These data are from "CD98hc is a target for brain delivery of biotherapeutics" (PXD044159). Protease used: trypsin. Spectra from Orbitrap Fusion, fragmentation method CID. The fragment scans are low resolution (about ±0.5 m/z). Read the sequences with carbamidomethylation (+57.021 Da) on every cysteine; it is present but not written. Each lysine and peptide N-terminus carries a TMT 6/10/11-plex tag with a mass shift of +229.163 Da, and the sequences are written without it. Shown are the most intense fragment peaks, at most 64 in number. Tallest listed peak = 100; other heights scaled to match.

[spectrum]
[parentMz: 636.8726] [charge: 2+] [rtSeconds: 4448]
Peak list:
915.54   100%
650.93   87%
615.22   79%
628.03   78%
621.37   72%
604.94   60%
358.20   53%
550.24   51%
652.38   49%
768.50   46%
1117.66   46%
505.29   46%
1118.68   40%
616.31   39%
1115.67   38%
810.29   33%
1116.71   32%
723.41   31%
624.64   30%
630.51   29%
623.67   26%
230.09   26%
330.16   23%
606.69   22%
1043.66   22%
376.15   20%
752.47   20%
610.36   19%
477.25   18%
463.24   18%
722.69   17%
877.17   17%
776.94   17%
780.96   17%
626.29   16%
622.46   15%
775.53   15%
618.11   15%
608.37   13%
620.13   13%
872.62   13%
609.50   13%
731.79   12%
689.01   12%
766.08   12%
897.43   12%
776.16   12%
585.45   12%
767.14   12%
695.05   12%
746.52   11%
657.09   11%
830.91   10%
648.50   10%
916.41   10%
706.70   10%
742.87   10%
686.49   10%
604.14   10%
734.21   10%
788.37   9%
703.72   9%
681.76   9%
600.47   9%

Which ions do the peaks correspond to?
330.16: a1, 358.20: b1, 463.24: y2, 477.25: a2, 505.29: b2, 550.24: y3, 621.37: y4, 622.46: y4 M+1, 628.03: parent-H2O(2+), 652.38: b3, 723.41: b4, 768.50: y5, 810.29: b5, 897.43: b6, 915.54: y6, 916.41: y6 M+1

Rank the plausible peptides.
QFFASSK
Confidence in the match: very high, 99%